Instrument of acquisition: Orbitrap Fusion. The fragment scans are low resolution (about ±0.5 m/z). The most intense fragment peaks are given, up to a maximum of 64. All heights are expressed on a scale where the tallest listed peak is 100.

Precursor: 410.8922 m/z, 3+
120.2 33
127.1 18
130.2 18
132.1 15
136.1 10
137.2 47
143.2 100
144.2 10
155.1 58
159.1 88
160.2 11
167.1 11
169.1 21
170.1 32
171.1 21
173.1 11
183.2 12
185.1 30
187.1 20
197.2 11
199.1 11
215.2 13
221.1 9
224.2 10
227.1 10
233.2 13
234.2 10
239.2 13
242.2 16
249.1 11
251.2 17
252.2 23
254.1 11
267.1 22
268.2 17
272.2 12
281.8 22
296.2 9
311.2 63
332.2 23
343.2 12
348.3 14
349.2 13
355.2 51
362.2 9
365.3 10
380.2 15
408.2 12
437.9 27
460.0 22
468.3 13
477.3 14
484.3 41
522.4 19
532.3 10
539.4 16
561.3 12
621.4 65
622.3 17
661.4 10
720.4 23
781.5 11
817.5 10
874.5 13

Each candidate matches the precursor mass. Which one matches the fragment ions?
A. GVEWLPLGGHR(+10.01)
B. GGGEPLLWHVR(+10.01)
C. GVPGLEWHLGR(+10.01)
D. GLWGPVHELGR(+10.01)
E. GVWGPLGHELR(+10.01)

Answer: D
b and y ions matched to peaks: 2 for A, 2 for B, 5 for C, 11 for D and 4 for E.

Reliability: confident
Ion assignments: a2+ (143.2), Imm-W (159.1), y1-H2O+ (167.1), y1+ (185.1), y2-H2O+ (224.2), y2+ (242.2), y5++ (311.2), y3+ (355.2), b7-H2O++ (365.3), y8++ (437.9), y4+ (484.3), y5+ (621.4), y5+ 13C (622.3), y6+ (720.4), y7+ (817.5), y8+ (874.5)